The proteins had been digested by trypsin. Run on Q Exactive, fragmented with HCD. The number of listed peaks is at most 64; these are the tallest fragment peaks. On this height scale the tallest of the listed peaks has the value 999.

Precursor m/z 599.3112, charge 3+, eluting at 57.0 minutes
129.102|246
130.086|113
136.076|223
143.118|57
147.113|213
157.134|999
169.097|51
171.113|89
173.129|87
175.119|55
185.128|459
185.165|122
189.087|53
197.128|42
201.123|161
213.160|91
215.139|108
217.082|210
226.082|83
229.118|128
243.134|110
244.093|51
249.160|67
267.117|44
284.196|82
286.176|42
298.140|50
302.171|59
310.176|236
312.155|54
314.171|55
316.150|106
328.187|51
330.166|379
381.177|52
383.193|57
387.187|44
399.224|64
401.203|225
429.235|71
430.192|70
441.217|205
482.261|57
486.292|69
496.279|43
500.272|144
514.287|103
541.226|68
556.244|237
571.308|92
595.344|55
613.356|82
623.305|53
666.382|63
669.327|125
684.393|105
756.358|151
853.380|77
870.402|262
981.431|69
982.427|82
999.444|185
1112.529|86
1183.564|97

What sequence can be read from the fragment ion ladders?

The neutral mass is 1794.912 Da for the 3+ precursor at m/z 599.3112.

y ions: C-terminus first, starting mass water plus a proton (19.018):
y1 147.113: +128.095 = K
y2 310.176: +163.063 = Y
y3 441.217: +131.041 = M
y4 556.244: +115.027 = D
y5 669.327: +113.083 = L/I
y6 756.358: +87.031 = S
y7 870.402: +114.044 = N
y8 999.444: +129.042 = E
y9 1112.529: +113.085 = L/I
y10 1183.564: +71.035 = A
What remains between the final y ion and the whole peptide (MH+)? 612.36 = a gap, left open

b series read N-terminus first; origin at a proton (1.007):
b2 185.128: +184.121 = maybe A + L/I; order not shown
b3 286.176: +101.048 = T
b4 401.203: +115.027 = D
b5 514.287: +113.084 = L/I
b6 613.356: +99.069 = V
b7 684.393: +71.037 = A

These singly charged ions give only part of the sequence: [184.121 Da]TDLVALENSLDMYK. L = Leu or Ile.

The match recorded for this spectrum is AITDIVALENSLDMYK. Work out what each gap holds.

The gap of 184.121 is AI, calculated 184.121.
The whole peptide comes to 1794.907 Da, against 1794.912 measured.

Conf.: 0.99
Peak assignments:
157.134 → a2
185.128 → b2
330.166 → int ITD
870.402 → y7
129.102 → y1-H2O
556.244 → y4
310.176 → y2
401.203 → b4
136.076 → imm(Y)
147.113 → y1
217.082 → int TD
441.217 → y3
999.444 → y8
201.123 → int SL
756.358 → y6
229.118 → int DI
669.327 → y5
185.165 → int IV-CO
130.086 → y1-NH3
243.134 → int LE
215.139 → int IT
316.150 → int SLD
684.393 → b7
514.287 → b5
1183.564 → y10
213.160 → int IV
171.113 → int VA
173.129 → int SL-CO
1112.529 → y9
226.082 → int EN-H2O
284.196 → int IVA
613.356 → b6
982.427 → y8-NH3
853.380 → y7-NH3
429.235 → int TDIV
430.192 → int NSLD
981.431 → y8-H2O
486.292 → a5
399.224 → int DIVA
666.382 → b7-H2O
383.193 → b4-H2O
143.118 → int VA-CO
595.344 → b6-H2O
314.171 → int ALE
312.155 → int ITD-H2O
189.087 → int TD-CO
244.093 → int EN
328.187 → int DIV
298.140 → int SLD-H2O
496.279 → b5-H2O
197.128 → int IT-H2O
286.176 → b3